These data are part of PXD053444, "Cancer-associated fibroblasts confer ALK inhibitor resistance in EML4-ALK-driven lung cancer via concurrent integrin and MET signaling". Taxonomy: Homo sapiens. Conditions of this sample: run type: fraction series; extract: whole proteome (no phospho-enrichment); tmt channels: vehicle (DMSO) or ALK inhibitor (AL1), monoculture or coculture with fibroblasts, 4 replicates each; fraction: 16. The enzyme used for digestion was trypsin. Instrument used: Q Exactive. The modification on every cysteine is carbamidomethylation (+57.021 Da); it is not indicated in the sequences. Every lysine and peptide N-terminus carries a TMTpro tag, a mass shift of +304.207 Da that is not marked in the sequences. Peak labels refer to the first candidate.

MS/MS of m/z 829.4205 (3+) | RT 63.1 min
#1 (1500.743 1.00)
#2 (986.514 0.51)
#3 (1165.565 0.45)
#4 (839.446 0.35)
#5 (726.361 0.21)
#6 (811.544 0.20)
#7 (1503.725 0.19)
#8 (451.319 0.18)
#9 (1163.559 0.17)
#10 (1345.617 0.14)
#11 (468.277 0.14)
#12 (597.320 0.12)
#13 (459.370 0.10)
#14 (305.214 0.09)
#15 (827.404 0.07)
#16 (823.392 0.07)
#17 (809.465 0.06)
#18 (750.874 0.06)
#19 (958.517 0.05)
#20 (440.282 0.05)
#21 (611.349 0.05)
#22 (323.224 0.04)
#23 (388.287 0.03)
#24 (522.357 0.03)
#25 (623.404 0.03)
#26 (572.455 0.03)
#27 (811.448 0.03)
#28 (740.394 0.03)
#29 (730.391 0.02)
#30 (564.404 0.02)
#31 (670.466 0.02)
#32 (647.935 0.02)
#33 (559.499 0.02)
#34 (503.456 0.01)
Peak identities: 1500.743 is y10; 986.514 is b5; 839.446 is b4; 726.361 is b3; 1503.725 is b10; 451.319 is y1; 468.277 is b1; 597.320 is b2; 305.214 is intact tag; 750.874 is y10²⁺; 958.517 is a5; 440.282 is a1; 611.349 is y2; 811.448 is a4; 740.394 is y3
ID: YEELFPAFSDSRECK
Conf.: 99%
Modified residues: only the fixed ones
Matched intensity: 67%
Source protein: Alpha-soluble NSF attachment protein (NAPA, P54920)
Position in protein: 228-242
Species: Homo sapiens
Observed mass: 2485.240 Da